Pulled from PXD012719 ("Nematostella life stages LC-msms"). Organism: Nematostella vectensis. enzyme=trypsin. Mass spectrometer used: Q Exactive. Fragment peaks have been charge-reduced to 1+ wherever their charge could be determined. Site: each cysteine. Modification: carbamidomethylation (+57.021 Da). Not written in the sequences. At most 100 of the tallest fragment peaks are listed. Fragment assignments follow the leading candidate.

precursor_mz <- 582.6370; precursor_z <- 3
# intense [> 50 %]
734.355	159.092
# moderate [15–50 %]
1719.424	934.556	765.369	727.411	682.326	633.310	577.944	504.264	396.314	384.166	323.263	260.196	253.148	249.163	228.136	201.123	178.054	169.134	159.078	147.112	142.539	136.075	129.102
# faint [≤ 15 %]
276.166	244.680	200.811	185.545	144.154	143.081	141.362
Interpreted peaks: 734.355 = y6+ | 159.092 = imm W | 260.196 = y2+ | 129.102 = y1-H2O+ | 633.310 = y5+ | 147.112 = y1+ | 159.078 = b2+ | 504.264 = y4+ | 384.166 = b4-H2O+
Best candidate: GTWGVIGEVLTEEDLK
Chance of being right: 0.90
Next best: none found
Calculated mass: 1744.8883 Da
Intensity explained: 45%
Backbone bonds with an ion: 6 of 15
Organism: Nematostella vectensis
Measured neutral mass: 1744.889 Da
Stretches of unproven order: G1-T2, W3-L10, E13-D14